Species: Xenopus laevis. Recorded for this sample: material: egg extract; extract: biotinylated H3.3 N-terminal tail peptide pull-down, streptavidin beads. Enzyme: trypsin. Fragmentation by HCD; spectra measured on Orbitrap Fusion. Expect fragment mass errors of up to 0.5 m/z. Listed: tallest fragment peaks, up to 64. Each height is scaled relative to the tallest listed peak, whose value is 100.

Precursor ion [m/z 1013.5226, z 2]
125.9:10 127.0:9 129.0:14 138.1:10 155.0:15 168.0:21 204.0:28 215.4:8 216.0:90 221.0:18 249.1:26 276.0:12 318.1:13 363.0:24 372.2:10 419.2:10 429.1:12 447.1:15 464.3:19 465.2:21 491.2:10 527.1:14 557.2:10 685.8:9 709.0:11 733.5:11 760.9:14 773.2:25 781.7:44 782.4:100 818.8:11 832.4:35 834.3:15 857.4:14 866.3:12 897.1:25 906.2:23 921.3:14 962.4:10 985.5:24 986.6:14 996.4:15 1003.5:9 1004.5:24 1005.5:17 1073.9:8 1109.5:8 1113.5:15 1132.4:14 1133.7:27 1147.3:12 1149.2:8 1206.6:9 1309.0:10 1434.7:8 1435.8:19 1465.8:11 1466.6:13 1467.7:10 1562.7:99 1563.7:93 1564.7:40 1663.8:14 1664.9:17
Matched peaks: y1-H2O+ at 129.0, b2+ at 216.0, y2+ at 276.0, b3+ at 363.0, b4-NH3+ at 447.1, b4+ at 464.3, y4+ at 491.2, y12++ at 733.5, y13++ at 782.4, y14++ at 832.4, y7+ at 857.4, y15-H2O++ at 897.1, y15++ at 906.2, y9+ at 1132.4, y12+ at 1465.8, y13+ at 1562.7, y13+ isotope at 1563.7, y14+ at 1663.8, y14+ isotope at 1664.9
Candidate sequences:
  SQFTPGYIQFRPINTEK	99%
Modifications: none
Formula: C93H140N24O27
Mass error: -0.7 ppm
Matched intensity: 48%
Cleavages seen: 8 of 16
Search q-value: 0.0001
Order taken from the database: S1-Q2, G6-I8, Q9-F10, R11-I13, N14-T15, E16-K17